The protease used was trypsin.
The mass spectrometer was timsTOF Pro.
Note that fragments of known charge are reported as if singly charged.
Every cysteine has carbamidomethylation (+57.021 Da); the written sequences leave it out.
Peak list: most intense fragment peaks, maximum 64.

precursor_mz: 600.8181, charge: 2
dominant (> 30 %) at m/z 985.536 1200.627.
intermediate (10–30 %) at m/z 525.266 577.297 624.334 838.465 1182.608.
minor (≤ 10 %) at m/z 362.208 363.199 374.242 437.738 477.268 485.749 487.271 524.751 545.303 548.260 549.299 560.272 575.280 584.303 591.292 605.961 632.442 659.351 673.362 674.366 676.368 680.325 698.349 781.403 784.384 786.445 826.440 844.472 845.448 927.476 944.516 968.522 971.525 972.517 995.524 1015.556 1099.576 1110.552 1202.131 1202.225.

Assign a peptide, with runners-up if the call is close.
  TNFK[+86.0368]VYSQK, fairly confident, 90%

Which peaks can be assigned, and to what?
parent 1200.627, y7 985.536, y4 525.266, y6 838.465, y5 624.334, b4 577.297, y8 1099.576, b5 676.368, b4-NH3 560.272, int(K[+86.0368]VY) 477.268, a4 549.299

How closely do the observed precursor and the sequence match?
The error is +2.5 ppm relative to the theoretical m/z of 600.8166.

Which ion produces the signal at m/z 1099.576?
m/z 1099.576 is identified as y8, representing the last 8 residues (NFKVYSQK), charge 1+.